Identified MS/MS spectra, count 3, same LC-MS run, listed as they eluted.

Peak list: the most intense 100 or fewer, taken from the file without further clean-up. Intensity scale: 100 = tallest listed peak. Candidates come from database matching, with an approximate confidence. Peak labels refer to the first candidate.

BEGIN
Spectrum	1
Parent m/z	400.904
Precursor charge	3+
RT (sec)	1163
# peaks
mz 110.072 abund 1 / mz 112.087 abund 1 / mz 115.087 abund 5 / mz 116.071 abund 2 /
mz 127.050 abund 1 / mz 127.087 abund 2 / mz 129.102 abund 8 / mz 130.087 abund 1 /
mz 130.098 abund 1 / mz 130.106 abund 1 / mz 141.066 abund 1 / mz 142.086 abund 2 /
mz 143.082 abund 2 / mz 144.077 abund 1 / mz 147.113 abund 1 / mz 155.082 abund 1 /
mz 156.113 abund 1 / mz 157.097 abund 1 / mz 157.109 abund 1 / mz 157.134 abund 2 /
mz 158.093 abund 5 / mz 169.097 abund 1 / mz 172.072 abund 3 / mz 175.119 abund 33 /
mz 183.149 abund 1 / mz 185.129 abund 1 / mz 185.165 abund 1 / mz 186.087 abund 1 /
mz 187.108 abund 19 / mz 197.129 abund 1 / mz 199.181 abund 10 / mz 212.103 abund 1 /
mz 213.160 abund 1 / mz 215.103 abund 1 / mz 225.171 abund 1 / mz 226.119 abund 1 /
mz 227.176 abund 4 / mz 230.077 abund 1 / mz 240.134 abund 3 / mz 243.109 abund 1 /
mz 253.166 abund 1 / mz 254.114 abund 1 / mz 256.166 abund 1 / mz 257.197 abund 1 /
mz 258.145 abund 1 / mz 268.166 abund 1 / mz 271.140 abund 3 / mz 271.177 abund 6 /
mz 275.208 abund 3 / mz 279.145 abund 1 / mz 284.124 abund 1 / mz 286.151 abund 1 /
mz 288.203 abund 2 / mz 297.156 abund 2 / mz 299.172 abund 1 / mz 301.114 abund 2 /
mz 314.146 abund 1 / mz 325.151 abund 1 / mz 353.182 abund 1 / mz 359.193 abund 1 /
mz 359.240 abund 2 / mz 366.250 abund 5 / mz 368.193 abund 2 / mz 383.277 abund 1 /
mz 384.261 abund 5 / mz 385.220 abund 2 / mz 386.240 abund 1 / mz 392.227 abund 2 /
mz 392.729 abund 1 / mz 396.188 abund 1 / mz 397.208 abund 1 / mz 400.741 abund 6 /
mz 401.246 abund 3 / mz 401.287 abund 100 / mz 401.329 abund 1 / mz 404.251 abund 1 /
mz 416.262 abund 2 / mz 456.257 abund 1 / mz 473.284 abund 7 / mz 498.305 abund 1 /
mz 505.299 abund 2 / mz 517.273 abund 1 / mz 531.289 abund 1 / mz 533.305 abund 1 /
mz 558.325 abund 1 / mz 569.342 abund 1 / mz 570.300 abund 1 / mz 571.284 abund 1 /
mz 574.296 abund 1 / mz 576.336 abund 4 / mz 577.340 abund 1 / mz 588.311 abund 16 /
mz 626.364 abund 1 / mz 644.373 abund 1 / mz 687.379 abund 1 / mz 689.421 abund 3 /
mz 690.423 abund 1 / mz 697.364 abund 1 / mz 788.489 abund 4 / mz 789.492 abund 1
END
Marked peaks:
y1	147.113
y2	275.208
y3	404.251
y4	505.299
y5	576.336
y6	689.421
y7	788.489
b2	143.082
b4	314.146
y1-H2O	129.102
y1-NH3	130.087
y2-H2O	257.197
y3-H2O	386.240
y5-H2O	558.325
b5-NH3	396.188
a2	115.087
a4	286.151
y1-H2O+i	130.106
y5+i	577.340
y6+i	690.423
y7+i	789.492
What it could be:
- AANGVVLATEKK 0.90
Modifications: none
Species: Mus musculus
Precursor neutral mass: 1199.690 Da
Apparently also in the isolation window: DVDNALR [z=2] - y1 175.119, b2 215.103, y2 288.203, y3 359.240, y4 473.284, y5 588.311, y6 687.379

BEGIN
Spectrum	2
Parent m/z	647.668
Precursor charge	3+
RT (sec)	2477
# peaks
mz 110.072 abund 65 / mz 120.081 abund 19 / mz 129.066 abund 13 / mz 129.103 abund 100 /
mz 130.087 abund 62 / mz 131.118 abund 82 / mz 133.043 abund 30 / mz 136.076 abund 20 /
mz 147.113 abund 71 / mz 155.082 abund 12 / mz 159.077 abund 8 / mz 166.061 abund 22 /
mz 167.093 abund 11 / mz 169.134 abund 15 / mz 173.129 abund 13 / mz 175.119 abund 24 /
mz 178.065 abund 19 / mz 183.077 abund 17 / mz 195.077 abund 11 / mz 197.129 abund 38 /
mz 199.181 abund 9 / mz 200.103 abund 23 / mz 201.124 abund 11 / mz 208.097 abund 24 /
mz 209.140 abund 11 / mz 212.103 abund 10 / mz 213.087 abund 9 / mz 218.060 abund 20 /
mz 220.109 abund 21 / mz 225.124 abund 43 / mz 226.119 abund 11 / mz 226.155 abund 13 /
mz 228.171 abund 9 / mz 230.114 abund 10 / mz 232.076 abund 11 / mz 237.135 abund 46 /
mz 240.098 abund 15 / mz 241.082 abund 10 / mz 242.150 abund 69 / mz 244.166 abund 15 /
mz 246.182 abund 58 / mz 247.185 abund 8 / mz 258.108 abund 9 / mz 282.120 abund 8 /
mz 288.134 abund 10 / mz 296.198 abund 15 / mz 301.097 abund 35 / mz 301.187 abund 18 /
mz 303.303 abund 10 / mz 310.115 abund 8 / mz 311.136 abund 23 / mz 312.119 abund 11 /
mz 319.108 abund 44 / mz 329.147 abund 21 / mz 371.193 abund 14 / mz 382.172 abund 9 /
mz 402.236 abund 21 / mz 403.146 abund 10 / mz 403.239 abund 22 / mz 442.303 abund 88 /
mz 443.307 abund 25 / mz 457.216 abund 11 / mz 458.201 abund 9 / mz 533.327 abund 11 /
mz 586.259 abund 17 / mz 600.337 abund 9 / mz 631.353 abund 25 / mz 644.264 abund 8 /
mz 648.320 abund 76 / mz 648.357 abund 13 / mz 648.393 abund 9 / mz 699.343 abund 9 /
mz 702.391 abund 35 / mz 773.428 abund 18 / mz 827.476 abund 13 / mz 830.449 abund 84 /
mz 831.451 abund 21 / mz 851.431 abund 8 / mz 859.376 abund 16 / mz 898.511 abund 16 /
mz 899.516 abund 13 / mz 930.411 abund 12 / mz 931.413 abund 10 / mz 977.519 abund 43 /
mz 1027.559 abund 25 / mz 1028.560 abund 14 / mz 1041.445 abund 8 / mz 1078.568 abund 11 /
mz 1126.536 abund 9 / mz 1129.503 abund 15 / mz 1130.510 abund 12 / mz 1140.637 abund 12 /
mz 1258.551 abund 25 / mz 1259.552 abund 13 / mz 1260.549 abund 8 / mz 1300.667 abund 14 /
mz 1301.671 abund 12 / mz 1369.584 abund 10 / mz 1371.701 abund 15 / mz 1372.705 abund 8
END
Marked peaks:
y1	147.113
y2	246.182
y3^2	173.129
y4	442.303
y7	827.476
y8	898.511
y9	1027.559
y10	1140.637
y11	1300.667
y12	1371.701
b2	242.150
b3	371.193
y1-H2O	129.103
y1-NH3	130.087
y2-H2O	228.171
b2-NH3	225.124
internal PVV	296.198
internal QEA-H2O	311.136
internal QEA	329.147
internal ANRD	457.216
Imm-C(cam)	133.043
y2+i	247.185
y4+i	443.307
y8+i	899.516
y9+i	1028.560
y11+i	1301.671
y12+i	1372.705
What it could be:
- LQEAQAC[+57.0215]IEANRDPVVK 0.99
Modifications: carbamidomethylation on C7
Species: Mus musculus
Precursor neutral mass: 1939.982 Da

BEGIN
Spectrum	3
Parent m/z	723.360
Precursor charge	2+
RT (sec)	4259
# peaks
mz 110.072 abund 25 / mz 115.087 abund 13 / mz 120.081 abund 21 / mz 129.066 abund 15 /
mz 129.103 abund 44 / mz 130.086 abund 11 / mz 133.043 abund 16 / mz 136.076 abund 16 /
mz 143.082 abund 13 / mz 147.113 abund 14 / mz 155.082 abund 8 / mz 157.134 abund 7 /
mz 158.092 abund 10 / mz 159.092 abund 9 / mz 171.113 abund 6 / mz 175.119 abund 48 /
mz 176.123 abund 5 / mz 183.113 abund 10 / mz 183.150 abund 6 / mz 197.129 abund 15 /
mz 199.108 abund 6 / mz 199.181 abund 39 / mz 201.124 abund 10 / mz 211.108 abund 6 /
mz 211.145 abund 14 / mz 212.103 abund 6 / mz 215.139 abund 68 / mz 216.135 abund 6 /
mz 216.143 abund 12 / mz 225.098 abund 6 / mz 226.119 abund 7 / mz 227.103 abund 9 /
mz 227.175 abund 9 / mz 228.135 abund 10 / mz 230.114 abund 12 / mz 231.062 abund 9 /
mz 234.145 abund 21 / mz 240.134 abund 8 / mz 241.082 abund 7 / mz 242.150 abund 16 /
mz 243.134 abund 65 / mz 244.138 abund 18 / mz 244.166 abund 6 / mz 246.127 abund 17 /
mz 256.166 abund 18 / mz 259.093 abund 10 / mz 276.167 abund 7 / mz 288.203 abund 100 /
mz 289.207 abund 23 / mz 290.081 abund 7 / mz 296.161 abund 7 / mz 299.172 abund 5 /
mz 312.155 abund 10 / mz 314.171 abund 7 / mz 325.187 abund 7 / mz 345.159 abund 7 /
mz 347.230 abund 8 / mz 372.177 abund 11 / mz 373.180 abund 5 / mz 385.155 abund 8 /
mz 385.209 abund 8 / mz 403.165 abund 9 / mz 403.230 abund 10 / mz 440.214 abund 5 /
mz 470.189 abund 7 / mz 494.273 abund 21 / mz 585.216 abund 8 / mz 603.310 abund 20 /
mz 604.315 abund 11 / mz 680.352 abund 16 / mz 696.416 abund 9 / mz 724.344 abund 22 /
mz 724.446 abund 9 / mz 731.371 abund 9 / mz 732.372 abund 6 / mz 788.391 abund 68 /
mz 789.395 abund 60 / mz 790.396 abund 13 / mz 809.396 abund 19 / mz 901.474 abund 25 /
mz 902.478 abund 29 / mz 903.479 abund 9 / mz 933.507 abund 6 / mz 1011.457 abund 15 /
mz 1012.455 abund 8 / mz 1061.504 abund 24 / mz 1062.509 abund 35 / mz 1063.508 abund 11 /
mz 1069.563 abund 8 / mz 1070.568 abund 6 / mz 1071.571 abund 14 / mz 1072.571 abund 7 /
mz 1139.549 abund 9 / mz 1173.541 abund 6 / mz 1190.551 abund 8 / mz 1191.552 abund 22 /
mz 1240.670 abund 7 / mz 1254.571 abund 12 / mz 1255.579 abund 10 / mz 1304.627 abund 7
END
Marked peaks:
y1	175.119
y2	288.203
y3	403.230
y5	603.310
y6	731.371
y7	788.391
y8	901.474
y9	1061.504
y10	1190.551
b2	143.082
b3	256.166
b4	385.209
y1-NH3	158.092
b12-NH3	1254.571
a2	115.087
internal ALE-H2O	296.161
internal LGQ	299.172
internal ALE	314.171
internal LEC[+57.0215]-H2O	385.155
internal LEC[+57.0215]	403.165
Imm-C(cam)	133.043
y1+i	176.123
y2+i	289.207
y5+i	604.315
y6+i	732.372
y7+i	789.395
y7+2i	790.396
b12-NH3+i	1255.579
What it could be:
- AALEC[+57.0215]LGQAEDLR 0.99
Modifications: carbamidomethylation on C5
Precursor neutral mass: 1444.705 Da

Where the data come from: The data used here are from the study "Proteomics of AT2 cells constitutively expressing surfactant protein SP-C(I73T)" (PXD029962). Biological source: Mus musculus. The digesting enzyme was trypsin. Acquisition details: instrument Q Exactive HF, fragmentation HCD.